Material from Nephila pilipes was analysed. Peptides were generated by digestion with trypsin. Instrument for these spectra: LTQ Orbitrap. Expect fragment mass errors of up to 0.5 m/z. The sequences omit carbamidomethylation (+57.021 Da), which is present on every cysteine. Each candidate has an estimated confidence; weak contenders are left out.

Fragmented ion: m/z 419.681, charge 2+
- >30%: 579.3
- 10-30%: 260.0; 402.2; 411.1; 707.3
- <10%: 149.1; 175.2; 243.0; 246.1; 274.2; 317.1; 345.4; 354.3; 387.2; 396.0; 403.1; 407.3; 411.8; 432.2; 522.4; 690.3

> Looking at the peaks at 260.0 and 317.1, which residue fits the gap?
A residue mass of 57.0, that of glycine (G), matches the observed gap of 57.1.

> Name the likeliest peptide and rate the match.
MQGDTMR
Posterior probability: 0.99
Alternatives: none found

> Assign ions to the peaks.
y1 175.2, b2-NH3 243.0, b2 260.0, b3 317.1, y6-H2O^2 345.4, y6^2 354.3, y3 407.3, precursor-H2O^2 411.1, b4 432.2, y4 522.4, y5 579.3, y6-NH3 690.3, y6 707.3

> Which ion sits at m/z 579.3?
m/z 579.3: y5, the last 5 residues (GDTMR), charge 1+.